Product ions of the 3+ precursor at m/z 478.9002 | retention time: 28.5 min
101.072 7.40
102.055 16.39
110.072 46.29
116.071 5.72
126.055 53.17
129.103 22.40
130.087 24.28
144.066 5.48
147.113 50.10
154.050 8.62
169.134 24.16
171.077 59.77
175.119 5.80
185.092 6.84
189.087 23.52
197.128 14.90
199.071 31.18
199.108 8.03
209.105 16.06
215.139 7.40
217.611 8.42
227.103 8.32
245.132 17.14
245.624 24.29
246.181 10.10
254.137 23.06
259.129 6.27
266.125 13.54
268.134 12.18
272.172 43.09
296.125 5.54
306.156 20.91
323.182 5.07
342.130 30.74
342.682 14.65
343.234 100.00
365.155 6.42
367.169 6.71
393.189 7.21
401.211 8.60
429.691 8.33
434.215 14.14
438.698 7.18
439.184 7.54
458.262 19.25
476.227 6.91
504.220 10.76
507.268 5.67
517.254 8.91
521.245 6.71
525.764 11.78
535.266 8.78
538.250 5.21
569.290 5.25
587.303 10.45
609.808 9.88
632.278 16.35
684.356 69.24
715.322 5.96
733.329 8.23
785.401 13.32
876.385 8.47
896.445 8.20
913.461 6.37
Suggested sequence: ESPAHQTPEDPVK
Match probability: 0.99
Runners-up: none
Mods: none
Calculated mass: 1433.6787 Da
Precursor error: +0.1 ppm
Share of listed intensity explained: 66%
Bonds covered: 10 of 12
Protein's organism: Drosophila melanogaster
Residues whose order the peaks leave open: E1-S2, P3-A4
Fragment ions:
- Q immonium, 101.07
- a1, 102.06
- H immonium, 110.07
- y1-18, 129.10
- y1-17, 130.09
- y1, 147.11
- int(PV-28), 169.13
- int(SP), 185.09
- a2, 189.09
- int(PV), 197.13
- b2-18, 199.07
- int(TP), 199.11
- int(AH), 209.11
- int(PE), 227.10
- y2, 246.18
- int(HQ), 266.13
- b3-18, 296.13
- int(PAH), 306.16
- int(PED), 342.13
- y6^2+, 342.68
- y3, 343.23
- b7-18^2+, 367.17
- int(SPAH), 393.19
- int(PAHQ), 434.22
- int(PEDP), 439.18
- y4, 458.26
- b5-18, 504.22
- y9-17^2+, 517.25
- y9^2+, 525.76
- int(PEDPV), 538.25
- y5-18, 569.29
- y5, 587.30
- y11^2+, 609.81
- b6-18, 632.28
- y6, 684.36
- b7-18, 733.33
- y7, 785.40
- y8, 913.46

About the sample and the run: organism=Drosophila melanogaster. Cleaved with trypsin. Acquisition: HCD on Q Exactive.